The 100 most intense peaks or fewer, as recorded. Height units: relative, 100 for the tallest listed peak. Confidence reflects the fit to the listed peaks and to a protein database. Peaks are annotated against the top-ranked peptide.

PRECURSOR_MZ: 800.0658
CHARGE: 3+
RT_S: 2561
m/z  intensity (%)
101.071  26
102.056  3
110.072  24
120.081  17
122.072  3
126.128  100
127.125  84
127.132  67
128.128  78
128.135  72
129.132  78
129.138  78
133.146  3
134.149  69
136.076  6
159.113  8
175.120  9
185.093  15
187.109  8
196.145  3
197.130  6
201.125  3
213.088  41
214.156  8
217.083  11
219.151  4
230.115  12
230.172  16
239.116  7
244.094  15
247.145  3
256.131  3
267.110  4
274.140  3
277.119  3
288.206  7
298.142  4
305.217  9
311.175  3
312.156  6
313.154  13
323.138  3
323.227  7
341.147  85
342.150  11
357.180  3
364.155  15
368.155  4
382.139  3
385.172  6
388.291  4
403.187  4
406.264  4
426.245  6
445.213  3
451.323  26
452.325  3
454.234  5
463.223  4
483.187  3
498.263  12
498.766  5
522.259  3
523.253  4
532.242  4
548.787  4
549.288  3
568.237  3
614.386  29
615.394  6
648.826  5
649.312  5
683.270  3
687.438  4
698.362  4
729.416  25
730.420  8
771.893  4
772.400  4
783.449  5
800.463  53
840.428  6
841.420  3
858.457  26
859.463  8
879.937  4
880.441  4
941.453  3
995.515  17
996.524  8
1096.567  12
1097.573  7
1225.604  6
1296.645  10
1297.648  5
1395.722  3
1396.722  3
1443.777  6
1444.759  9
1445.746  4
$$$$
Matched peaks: 126.128 (reporter), 127.125 (reporter), 128.128 (reporter), 129.138 (reporter), 129.132 (reporter), 128.135 (reporter), 134.149 (reporter), 127.132 (reporter), 101.071 (imm Q), 120.081 (imm F), 995.515 (y9), 498.263 (y9 2+), 1096.567 (y10), 305.217 (whole tag), 175.120 (y1), 996.524 (y9 isotope), 288.206 (y2), 1097.573 (y10 isotope), 498.766 (y9 2+ isotope), 406.264 (b1), 548.787 (y10 2+), 133.146 (reporter), 549.288 (y10 2+ isotope)
Peptide matches: {"(+304.21)-TMMQSGGTFGTFMAIGMGIR": "90%"}
Intensity explained: 52%
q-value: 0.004
Species: Mus musculus

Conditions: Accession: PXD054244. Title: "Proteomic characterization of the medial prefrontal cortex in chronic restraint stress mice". The sample comes from Mus musculus. Experimental condition: material: medial prefrontal cortex. Proteins were cut into peptides with trypsin. Note that the instrument was Orbitrap Fusion Lumos.